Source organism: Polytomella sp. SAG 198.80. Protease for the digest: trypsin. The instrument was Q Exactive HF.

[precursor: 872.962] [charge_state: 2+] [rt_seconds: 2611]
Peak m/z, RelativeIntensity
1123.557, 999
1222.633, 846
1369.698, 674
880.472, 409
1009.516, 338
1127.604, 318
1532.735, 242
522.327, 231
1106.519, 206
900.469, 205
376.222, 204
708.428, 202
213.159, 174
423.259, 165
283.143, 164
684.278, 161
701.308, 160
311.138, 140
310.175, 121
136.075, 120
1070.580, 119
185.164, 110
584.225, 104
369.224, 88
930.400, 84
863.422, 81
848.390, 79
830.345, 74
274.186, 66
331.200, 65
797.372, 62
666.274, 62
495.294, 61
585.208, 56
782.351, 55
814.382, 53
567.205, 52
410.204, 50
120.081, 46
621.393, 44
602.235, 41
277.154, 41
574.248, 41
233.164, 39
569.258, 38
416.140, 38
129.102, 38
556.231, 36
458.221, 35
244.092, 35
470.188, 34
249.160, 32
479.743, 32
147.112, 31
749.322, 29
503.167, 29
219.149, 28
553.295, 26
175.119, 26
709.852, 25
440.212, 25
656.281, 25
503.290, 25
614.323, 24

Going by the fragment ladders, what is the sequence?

The 2+ precursor at m/z 872.962 corresponds to a neutral mass of 1743.909 Da.

Stepping through the y ions from the C-terminus, beginning from water plus a proton (19.018):
y1 147.112: +128.094 = K
y2 310.175: +163.063 = Y
y3 423.259: +113.084 = L/I
y4 522.327: +99.068 = V
y5 621.393: +99.066 = V
y6 708.428: +87.035 = S
y8 880.472: +172.044 = a mass that would fit D + G
y9 1009.516: +129.044 = E
y10 1123.557: +114.041 = N
y11 1222.633: +99.076 = V
y12 1369.698: +147.065 = F
Mass difference, last y ion to MH+: 375.22 = a gap, not read here

b-ion ladder, read starting at the N-terminus, from a single proton (1.007):
b2 213.159: +212.152 = a mass that would fit L/I + V
b3 376.222: +163.063 = Y

Together the steps give [212.152 Da]YFVNE[172.044 Da]SVVLYK, with each open stretch written as its mass. Read L as L or I.

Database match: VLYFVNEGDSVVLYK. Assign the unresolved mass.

- VL: calculated 212.152, observed 212.152
- GD: calculated 172.048, observed 172.044
Its calculated mass is 1743.908 Da, and the precursor gives 1743.909.

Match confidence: high, 99%
Identified fragments:
* 120.08 = imm. F
* 129.10 = y1-H2O
* 136.08 = imm. Y
* 147.11 = y1
* 185.16 = a2
* 213.16 = b2
* 244.09 = int(NE)
* 249.16 = int(LY-CO)
* 277.15 = int(LY)
* 283.14 = int(YF-CO)
* 310.18 = y2
* 311.14 = int(YF)
* 376.22 = b3
* 410.20 = int(YFV)
* 416.14 = int(NEGD)
* 423.26 = y3
* 522.33 = y4
* 621.39 = y5
* 708.43 = y6
* 880.47 = y8
* 1009.52 = y9
* 1106.52 = b10-H2O
* 1123.56 = y10
* 1222.63 = y11
* 1369.70 = y12